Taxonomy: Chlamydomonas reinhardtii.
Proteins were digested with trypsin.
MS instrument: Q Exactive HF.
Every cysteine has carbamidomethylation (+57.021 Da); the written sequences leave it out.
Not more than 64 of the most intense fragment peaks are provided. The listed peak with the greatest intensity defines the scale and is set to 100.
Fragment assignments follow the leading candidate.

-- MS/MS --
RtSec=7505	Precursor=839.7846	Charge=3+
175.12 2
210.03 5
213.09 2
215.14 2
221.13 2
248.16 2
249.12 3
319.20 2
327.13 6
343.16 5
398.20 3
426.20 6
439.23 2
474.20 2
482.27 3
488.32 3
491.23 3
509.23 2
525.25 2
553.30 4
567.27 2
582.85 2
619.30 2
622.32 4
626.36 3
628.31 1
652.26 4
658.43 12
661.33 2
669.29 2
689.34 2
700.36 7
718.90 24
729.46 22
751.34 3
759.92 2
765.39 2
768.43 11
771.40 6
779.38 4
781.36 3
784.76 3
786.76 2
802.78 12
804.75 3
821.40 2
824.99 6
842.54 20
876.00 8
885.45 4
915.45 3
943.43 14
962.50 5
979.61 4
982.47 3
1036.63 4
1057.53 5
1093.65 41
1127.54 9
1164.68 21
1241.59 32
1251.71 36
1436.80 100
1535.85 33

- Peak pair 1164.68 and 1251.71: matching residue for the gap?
  The difference is 87.03, which corresponds to serine (S), residue mass 87.03.

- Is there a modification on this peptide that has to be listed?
  No, there is none to report.

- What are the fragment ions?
  y1 (175.12), internal DP (213.09), internal TL (215.14), internal PDN (327.13), b4 (343.16), internal PDNV (426.20), y4 (488.32), y12²⁺ (582.85), y13²⁺ (626.36), b7-NH3 (652.26), y6 (658.43), b7 (669.29), y15²⁺ (718.90), y7 (729.46), y16-NH3²⁺ (759.92), y16²⁺ (768.43), y17²⁺ (824.99), y8 (842.54), y9 (979.61), b10 (982.47), y10 (1036.63), y11 (1093.65), y12 (1164.68), y13 (1251.71), y15 (1436.80), y16 (1535.85)

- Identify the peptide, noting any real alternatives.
  LGGDPDNVTLVGQSAGGHLAGLSLLR
Est. probability: 0.99